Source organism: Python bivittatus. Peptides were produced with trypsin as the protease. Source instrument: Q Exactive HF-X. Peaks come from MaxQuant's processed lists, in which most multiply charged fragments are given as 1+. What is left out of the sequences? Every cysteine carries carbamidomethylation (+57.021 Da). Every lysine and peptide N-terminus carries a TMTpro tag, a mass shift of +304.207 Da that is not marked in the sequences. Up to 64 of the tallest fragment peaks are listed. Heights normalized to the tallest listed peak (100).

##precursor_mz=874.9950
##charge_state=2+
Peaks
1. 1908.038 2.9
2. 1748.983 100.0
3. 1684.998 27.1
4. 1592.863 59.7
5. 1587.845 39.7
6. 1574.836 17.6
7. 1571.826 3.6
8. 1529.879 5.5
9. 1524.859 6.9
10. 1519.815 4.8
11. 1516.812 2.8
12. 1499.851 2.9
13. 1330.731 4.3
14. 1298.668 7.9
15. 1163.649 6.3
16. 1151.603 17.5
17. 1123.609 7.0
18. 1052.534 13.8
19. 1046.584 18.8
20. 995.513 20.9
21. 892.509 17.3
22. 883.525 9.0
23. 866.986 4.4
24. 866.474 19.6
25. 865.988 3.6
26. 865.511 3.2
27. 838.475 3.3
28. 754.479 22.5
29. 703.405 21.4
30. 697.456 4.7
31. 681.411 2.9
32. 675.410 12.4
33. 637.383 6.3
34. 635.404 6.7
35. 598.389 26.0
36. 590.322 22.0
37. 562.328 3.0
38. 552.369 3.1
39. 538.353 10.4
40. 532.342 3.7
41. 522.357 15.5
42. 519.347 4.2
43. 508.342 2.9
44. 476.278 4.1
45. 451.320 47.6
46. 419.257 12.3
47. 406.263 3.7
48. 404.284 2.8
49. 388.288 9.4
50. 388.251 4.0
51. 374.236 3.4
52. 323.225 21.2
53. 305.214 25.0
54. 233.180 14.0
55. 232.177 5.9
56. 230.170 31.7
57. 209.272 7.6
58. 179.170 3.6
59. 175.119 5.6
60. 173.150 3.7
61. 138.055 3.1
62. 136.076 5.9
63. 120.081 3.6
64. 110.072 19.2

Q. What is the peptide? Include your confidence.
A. {"NGNIYEGVFK": "99%"}

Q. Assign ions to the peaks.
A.
ion	m/z
immonium F	120.08
immonium Y	136.08
tag ion	305.21
b1	419.26
y1	451.32
b2	476.28
a3	562.33
b3	590.32
y2	598.39
a4	675.41
y3	697.46
b4	703.41
y4	754.48
a5	838.48
y5-H2O	865.51
prec-H2O(2+)	865.99
b5	866.47
y5	883.53
b6	995.51
y6	1046.58
b7	1052.53
a8	1123.61
b8	1151.60
b9	1298.67
y9	1330.73
prec	1748.98

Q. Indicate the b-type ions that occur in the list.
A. b1, b2, b3, b4, b5, b6, b7, b8 and b9.

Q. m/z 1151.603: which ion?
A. The ion at m/z 1151.603 is b8, corresponding to the first 8 residues (NGNIYEGV), charge 1+.